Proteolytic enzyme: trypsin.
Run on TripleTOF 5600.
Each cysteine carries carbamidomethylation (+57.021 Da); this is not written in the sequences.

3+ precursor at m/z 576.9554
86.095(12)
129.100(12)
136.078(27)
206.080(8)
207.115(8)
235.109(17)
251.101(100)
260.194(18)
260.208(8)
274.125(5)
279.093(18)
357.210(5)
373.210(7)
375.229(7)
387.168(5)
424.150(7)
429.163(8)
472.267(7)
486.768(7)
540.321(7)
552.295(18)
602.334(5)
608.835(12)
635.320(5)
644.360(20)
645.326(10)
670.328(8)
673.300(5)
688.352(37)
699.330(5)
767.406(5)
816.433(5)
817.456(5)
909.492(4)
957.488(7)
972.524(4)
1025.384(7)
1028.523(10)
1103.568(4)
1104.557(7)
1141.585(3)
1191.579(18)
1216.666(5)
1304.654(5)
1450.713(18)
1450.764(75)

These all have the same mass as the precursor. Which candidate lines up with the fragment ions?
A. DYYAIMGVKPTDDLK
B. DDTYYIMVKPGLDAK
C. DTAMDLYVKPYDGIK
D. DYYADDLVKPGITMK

It's A: DYYAIMGVKPTDDLK. Count of matched b and y ions: 13 for A, 0 for B, 1 for C and 5 for D.

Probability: 99%
Ions assigned: 260.194 is y2, 375.229 is y3, 688.352 is y6, 816.433 is y7, 972.524 is y9, 486.768 is y9^2+, 1103.568 is y10, 552.295 is y10^2+, 1216.666 is y11, 608.835 is y11^2+, 644.360 is y12^2+, 1450.764 is y13, 279.093 is b2, 357.210 is y3-H2O, 670.328 is y6-H2O, 424.150 is b3-H2O, 251.101 is a2, 207.115 is int. YA-CO, 235.109 is int. YA, 429.163 is int. PTDD, 86.095 is Imm-L/I, 136.078 is Imm-Y